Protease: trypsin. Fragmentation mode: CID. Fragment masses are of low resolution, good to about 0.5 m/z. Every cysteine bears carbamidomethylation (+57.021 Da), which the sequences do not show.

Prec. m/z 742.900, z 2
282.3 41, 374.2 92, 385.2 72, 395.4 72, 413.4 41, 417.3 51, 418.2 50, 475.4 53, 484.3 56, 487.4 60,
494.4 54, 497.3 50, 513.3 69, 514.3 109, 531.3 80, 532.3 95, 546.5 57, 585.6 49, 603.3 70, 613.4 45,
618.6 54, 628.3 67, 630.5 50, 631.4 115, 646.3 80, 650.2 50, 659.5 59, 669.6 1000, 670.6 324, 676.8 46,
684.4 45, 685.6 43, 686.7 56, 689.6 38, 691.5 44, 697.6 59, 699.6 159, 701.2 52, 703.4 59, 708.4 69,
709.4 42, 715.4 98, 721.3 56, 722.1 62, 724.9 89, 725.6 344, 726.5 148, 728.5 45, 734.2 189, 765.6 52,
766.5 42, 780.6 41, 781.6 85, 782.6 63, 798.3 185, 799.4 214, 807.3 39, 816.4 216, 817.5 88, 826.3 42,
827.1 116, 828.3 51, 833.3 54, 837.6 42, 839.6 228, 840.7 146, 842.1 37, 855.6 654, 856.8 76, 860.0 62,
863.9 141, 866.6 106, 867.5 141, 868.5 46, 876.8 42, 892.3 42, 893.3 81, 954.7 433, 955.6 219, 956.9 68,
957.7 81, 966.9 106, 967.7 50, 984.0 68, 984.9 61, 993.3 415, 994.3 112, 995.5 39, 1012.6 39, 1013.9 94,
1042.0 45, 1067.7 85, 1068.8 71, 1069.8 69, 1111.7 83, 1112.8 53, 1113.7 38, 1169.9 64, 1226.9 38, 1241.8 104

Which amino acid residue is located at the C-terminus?
K, that is, lysine.

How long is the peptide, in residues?
It has 14 residues.

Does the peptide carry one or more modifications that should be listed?
Negative.

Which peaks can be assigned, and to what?
374.2 [y3] | 513.3 [b5-H2O] | 514.3 [b5-NH3] | 531.3 [b5] | 628.3 [b6-H2O] | 646.3 [b6] | 669.6 [y6] | 670.6 [y6+i] | 703.4 [b7] | 734.2 [precursor-H2O^2] | 765.6 [y7-NH3] | 798.3 [b8-H2O] | 799.4 [b8-NH3] | 816.4 [b8] | 817.5 [b8+i] | 839.6 [y8] | 840.7 [y8+i] | 954.7 [y9] | 955.6 [y9+i] | 995.5 [b10-NH3] | 1012.6 [b10] | 1067.7 [y10] | 1068.8 [y10+i] | 1111.7 [b11] | 1112.8 [b11+i]

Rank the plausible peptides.
NSDTLDGLPVVNLK (confidence 99%)

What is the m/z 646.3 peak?
m/z 646.3 corresponds to b6, i.e. the first 6 residues (NSDTLD), charge 1+.

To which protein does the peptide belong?
Phage head protein (NWMN_1019, A0A0H3K861), residues 222 to 235.

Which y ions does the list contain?
y3, y6, y8, y9 and y10.